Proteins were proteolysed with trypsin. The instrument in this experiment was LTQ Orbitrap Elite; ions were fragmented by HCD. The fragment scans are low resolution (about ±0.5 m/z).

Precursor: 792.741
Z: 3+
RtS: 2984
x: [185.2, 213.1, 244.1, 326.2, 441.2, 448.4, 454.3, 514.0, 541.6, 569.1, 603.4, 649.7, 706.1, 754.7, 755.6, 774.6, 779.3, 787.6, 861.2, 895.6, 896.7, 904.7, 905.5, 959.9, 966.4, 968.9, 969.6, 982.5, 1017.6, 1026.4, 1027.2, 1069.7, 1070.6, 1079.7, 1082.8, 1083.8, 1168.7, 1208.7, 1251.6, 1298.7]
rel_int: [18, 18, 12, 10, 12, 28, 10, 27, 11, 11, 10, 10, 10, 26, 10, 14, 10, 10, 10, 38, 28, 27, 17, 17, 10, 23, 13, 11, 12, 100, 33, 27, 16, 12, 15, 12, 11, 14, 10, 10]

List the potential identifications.
DPIDQSYFLEVSSPGLDRPLK, 99%

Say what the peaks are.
{"185.2": "a2", "213.1": "b2", "326.2": "b3", "441.2": "b4", "448.4": "y8^2+", "649.7": "y12^2+", "706.1": "y13^2+", "754.7": "y20^3+", "861.2": "y15^2+", "895.6": "y8", "904.7": "y16^2+", "966.4": "b8", "968.9": "y17^2+", "982.5": "y9", "1026.4": "y18^2+", "1069.7": "y10", "1070.6": "y10 isotope", "1079.7": "b9", "1082.8": "y19^2+", "1168.7": "y11", "1208.7": "b10"}